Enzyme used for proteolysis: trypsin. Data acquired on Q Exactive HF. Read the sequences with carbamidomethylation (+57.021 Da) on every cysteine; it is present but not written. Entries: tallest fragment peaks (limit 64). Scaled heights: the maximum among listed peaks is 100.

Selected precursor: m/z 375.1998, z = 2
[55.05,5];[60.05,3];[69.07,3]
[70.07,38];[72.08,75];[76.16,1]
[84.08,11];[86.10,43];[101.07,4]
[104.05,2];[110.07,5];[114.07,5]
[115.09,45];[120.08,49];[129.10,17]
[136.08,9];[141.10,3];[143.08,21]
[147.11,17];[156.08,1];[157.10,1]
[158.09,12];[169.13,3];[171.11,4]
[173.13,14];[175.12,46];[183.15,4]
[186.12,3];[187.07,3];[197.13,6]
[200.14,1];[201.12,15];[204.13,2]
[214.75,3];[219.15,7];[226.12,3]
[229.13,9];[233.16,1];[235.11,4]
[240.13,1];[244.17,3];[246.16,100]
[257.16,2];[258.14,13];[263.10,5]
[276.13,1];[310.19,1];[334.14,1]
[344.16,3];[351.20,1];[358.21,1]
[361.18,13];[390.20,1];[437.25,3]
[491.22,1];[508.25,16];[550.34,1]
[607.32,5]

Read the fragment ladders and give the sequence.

Given a precursor m/z of 375.1998 and a charge of 2+, the neutral mass equals 748.385 Da.

For the y series, read from the C-terminus and start from water plus a proton (19.018):
y1 175.12: +156.10 = R
y2 246.16: +71.04 = A
y3 361.18: +115.02 = D
y4 508.25: +147.07 = F
y5 607.32: +99.07 = V
Delta (MH+ - last y): 142.07 = possibly A + A

So far the sequence reads {142.07}VFDAR, with masses in place of the unread parts.

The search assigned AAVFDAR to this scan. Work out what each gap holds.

Gap 142.07 -> AA (142.074)
Calculated mass 748.387 Da; observed 748.385 Da.

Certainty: confident
Fragment assignments: 175.12 is y1 +R | 246.16 is y2 +A | 361.18 is y3 +D | 508.25 is y4 +F | 607.32 is y5 +V | 143.08 is b2 +AA | 158.09 is y1-NH3 | 229.13 is y2-NH3 | 344.16 is y3-NH3 | 491.22 is y4-NH3 | 115.09 is a2 | 171.11 is AV internal | 187.07 is DA internal | 235.11 is FD-CO internal | 263.10 is FD internal | 334.14 is FDA internal | 72.08 is V immonium | 120.08 is F immonium